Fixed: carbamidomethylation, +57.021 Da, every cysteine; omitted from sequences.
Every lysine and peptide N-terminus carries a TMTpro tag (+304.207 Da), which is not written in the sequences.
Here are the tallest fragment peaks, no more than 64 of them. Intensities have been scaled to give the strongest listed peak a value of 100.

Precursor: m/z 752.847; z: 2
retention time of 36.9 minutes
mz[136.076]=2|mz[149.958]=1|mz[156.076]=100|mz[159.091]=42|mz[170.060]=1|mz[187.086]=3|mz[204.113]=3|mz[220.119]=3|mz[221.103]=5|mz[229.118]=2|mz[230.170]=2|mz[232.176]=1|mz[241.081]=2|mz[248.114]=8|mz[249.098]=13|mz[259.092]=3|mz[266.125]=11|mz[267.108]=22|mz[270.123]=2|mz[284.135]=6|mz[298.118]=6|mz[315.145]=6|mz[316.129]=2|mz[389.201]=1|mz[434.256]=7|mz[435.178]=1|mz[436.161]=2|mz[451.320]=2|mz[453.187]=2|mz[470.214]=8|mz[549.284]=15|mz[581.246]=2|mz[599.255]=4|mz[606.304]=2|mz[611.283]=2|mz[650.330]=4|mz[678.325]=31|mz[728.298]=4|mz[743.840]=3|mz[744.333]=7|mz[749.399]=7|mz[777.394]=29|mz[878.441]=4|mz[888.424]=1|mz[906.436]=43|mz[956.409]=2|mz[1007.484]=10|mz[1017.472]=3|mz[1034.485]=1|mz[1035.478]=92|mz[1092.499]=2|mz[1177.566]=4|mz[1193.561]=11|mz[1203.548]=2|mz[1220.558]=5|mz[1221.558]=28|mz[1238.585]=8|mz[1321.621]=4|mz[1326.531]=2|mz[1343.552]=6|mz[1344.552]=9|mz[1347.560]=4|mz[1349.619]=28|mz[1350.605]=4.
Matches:
  EDEVEEWQH: 0.99
PTMs: only the fixed ones | Explained intensity: 85% | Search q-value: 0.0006 | Measured neutral mass: 1503.679 Da | Specificity: one end was not made by the enzyme
Peak labels:
mz[136.076]=2 [n/a]|mz[149.958]=1 [n/a]|mz[156.076]=100 [y(1)]|mz[159.091]=42 [imm(W)]|mz[170.060]=1 [n/a]|mz[187.086]=3 [n/a]|mz[204.113]=3 [n/a]|mz[220.119]=3 [n/a]|mz[221.103]=5 [n/a]|mz[229.118]=2 [internal EV]|mz[230.170]=2 [n/a]|mz[232.176]=1 [n/a]|mz[241.081]=2 [internal EE-H2O]|mz[248.114]=8 [n/a]|mz[249.098]=13 [n/a]|mz[259.092]=3 [internal EE]|mz[266.125]=11 [y(2)-H2O]|mz[267.108]=22 [y(2)-NH3]|mz[270.123]=2 [n/a]|mz[284.135]=6 [y(2)]|mz[298.118]=6 [internal EW-H2O]|mz[315.145]=6 [internal WQ]|mz[316.129]=2 [internal EW]|mz[389.201]=1 [n/a]|mz[434.256]=7 [b(1)]|mz[435.178]=1 [n/a]|mz[436.161]=2 [n/a]|mz[451.320]=2 [n/a]|mz[453.187]=2 [y(3)-NH3]|mz[470.214]=8 [y(3)]|mz[549.284]=15 [b(2)]|mz[581.246]=2 [y(4)-H2O]|mz[599.255]=4 [y(4)]|mz[606.304]=2 [n/a]|mz[611.283]=2 [n/a]|mz[650.330]=4 [a(3)]|mz[678.325]=31 [b(3)]|mz[728.298]=4 [y(5)]|mz[743.840]=3 [p-H2O^2]|mz[744.333]=7 [p-NH3^2]|mz[749.399]=7 [a(4)]|mz[777.394]=29 [b(4)]|mz[878.441]=4 [a(5)]|mz[888.424]=1 [b(5)-H2O]|mz[906.436]=43 [b(5)]|mz[956.409]=2 [y(7)]|mz[1007.484]=10 [a(6)]|mz[1017.472]=3 [b(6)-H2O]|mz[1034.485]=1 [n/a]|mz[1035.478]=92 [b(6)]|mz[1092.499]=2 [n/a]|mz[1177.566]=4 [n/a]|mz[1193.561]=11 [a(7)]|mz[1203.548]=2 [b(7)-H2O]|mz[1220.558]=5 [n/a]|mz[1221.558]=28 [b(7)]|mz[1238.585]=8 [n/a]|mz[1321.621]=4 [a(8)]|mz[1326.531]=2 [n/a]|mz[1343.552]=6 [n/a]|mz[1344.552]=9 [n/a]|mz[1347.560]=4 [n/a]|mz[1349.619]=28 [b(8)]|mz[1350.605]=4 [n/a].

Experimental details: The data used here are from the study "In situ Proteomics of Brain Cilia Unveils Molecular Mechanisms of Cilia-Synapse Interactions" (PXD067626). The sample was sourced from Mus musculus. Sample conditions: extract: streptavidin-enriched biotinylated proteins; fraction: fraction 1. Enzyme used for proteolysis: trypsin. The peptide ions were fragmented by HCD.